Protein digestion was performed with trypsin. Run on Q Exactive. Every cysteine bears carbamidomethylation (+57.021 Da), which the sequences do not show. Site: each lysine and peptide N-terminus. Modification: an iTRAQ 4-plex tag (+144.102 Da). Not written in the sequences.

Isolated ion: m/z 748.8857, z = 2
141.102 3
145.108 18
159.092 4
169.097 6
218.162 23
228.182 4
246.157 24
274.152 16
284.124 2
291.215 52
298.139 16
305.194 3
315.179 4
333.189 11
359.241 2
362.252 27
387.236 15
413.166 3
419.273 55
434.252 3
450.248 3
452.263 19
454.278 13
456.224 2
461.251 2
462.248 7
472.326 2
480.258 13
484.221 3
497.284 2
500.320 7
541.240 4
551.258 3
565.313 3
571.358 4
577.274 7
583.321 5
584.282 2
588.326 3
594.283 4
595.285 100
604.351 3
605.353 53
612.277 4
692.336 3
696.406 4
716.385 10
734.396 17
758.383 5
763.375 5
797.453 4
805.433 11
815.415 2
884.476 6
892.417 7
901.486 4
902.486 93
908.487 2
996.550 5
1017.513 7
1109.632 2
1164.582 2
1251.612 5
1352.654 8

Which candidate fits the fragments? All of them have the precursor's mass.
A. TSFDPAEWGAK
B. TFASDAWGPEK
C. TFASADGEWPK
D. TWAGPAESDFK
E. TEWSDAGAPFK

A (TSFDPAEWGAK). The b and y ion matches total 17 for A, 3 for B, 3 for C, 3 for D and 3 for E.

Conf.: very strong
Assignments: internal PA-CO = 141.102, whole tag = 145.108, W immonium = 159.092, internal PA = 169.097, a1 = 218.162, b1 = 246.157, internal DPA = 284.124, y1 = 291.215, internal PAE = 298.139, a2 = 305.194, b2-H2O = 315.179, b2 = 333.189, y2 = 362.252, internal DPAE = 413.166, y3 = 419.273, a3 = 452.263, b3-H2O = 462.248, b3 = 480.258, internal PAEW = 484.221, internal PAEWG = 541.240, b4-H2O = 577.274, y4-NH3 = 588.326, b4 = 595.285, y4 = 605.353, internal PAEWGA = 612.277, b5 = 692.336, y5-H2O = 716.385, y5 = 734.396, b6 = 763.375, y6 = 805.433, y7-H2O = 884.476, b7 = 892.417, y7 = 902.486, y8 = 1017.513, y9 = 1164.582, y10 = 1251.612